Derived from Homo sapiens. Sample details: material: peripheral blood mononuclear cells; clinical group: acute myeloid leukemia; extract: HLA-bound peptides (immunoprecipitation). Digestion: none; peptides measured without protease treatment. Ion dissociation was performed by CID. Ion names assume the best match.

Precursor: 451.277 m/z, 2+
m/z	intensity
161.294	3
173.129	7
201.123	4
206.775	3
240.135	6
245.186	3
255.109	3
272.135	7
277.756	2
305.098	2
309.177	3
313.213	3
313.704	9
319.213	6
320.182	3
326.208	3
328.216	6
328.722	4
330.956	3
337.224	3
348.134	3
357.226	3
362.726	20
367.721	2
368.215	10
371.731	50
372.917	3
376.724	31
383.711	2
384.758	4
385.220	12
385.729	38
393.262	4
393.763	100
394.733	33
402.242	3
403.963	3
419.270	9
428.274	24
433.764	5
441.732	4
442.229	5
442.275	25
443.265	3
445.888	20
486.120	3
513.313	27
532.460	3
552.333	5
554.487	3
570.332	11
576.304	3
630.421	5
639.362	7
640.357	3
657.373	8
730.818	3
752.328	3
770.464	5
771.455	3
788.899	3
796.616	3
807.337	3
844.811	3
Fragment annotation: [(245.186, "y2 +LL"), (630.421, "y6"), (393.763, "y7(2+) +R"), (272.135, "b2 +DR"), (385.220, "b3 +I"), (513.313, "b4 +K"), (570.332, "b5 +G"), (657.373, "b6 +S"), (385.729, "b7(2+) +L"), (384.758, "y7-H2O(2+)"), (255.109, "b2-NH3"), (552.333, "b5-H2O"), (639.362, "b6-H2O"), (320.182, "b6-H2O(2+)"), (376.724, "b7-H2O(2+)"), (357.226, "a3"), (442.275, "precursor-H2O(2+)"), (173.129, "SL-CO internal"), (201.123, "SL internal")]
Matches: {"DRIKGSLL": 0.99}
Modified residues: none
Calculated monoisotopic mass: 900.5393 Da
Share of listed intensity explained: 50%
Backbone bonds with an ion: 7 of 7
Observed mass: 900.539 Da
Stretches of unproven order: none